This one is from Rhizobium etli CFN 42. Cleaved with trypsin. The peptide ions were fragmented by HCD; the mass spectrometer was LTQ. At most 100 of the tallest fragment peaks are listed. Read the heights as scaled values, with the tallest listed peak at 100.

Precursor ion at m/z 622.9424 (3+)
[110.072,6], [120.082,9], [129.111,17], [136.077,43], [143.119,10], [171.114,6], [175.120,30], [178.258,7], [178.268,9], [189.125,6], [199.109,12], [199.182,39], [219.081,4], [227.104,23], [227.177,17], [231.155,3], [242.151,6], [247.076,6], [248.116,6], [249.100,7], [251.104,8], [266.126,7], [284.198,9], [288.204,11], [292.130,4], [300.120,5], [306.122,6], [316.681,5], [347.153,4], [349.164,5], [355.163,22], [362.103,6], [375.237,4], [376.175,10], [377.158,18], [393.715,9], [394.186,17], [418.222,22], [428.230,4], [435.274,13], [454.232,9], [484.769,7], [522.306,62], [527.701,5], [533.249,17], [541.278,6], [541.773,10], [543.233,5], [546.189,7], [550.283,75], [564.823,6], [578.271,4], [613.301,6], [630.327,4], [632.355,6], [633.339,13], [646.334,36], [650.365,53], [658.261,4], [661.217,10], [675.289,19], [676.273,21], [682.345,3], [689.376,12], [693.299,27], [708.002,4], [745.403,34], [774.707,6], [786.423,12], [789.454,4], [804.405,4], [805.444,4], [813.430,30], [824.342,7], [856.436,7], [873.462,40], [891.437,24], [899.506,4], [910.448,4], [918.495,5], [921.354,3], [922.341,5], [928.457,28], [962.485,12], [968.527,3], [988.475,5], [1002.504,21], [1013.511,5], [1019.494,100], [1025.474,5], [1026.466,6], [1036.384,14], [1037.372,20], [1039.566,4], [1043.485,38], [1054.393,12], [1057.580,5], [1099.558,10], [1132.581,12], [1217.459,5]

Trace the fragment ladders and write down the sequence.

The precursor at m/z 622.9424, charge 3+, has a neutral mass of 1865.805 Da.

Take water plus a proton (19.018) as the start and read the y series from the C-terminus:
y1 175.120: +156.102 = R
y2 288.204: +113.084 = L/I
y3 435.274: +147.070 = F
y4 522.306: +87.032 = S
y5 650.365: +128.059 = Q
y6 813.430: +163.065 = Y
y7 928.457: +115.027 = D
y8 1043.485: +115.028 = D
Spacing between the final y ion and MH+: 823.33 = a gap, left open

The b ladder begins at 1.007 (a proton) and is read from the N-terminus:
b2 266.126: +265.119 = possibly H + Q (order not shown)
b 394.186: +128.060 = possibly Q, or A + G (order not shown)
b 578.271: +184.085 = possibly P + S (order not shown)
b 693.299: +115.028 = D
b 824.342: +131.043 = M
b 1054.393: +230.051 = maybe D + D
b 1217.459: +163.066 = Y

Sequence with mass gaps: (265.119 Da)(128.060 Da)(184.085 Da)DMDDYQSFLR. Read L as L or I.

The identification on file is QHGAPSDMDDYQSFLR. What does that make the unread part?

265.119 Da is QH, whose residues add up to 265.117.
128.060 Da is GA, whose residues add up to 128.059.
184.085 Da is PS, whose residues add up to 184.085.
Calculated mass 1865.800 Da; observed 1865.805 Da.

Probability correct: 99%
Labelled peaks: 522.31 y4 | 650.37 y5 | 136.08 imm Y | 1043.49 y8 | 813.43 y6 | 175.12 y1 | 928.46 y7 | 693.30 b7 | 676.27 b7-NH3 | 1037.37 b10-NH3 | 675.29 b7-H2O | 377.16 b4-NH3 | 394.19 b4 | 1036.38 b10-H2O | 633.34 y5-NH3 | 435.27 y3 | 1054.39 b10 | 288.20 y2 | 661.22 PSDMDD internal | 376.18 b4-H2O | 120.08 imm F | 266.13 b2 | 249.10 b2-NH3 | 824.34 b8 | 546.19 PSDMD internal | 248.12 b2-H2O | 247.08 DM internal | 110.07 imm H | 362.10 DMD internal | 306.12 b3-NH3 | 1026.47 y8-NH3 | 632.36 y5-H2O | 922.34 b9-NH3 | 1025.47 y8-H2O | 316.68 y5-H2O++ | 527.70 b10++ | 300.12 PSD internal | 1217.46 b11 | 910.45 y7-H2O | 219.08 DM-CO internal | 347.15 b7++ | 292.13 YQ internal | 578.27 b6 | 921.35 b9-H2O
Probably co-isolated: ILGASDWQVTR, charge 2, m/z 623.34; its peaks: 227.18 b2 | 284.20 b3 | 375.24 y3 | 689.38 y5 | 804.41 y6 | 891.44 y7 | 1019.49 y9 | 1132.58 y10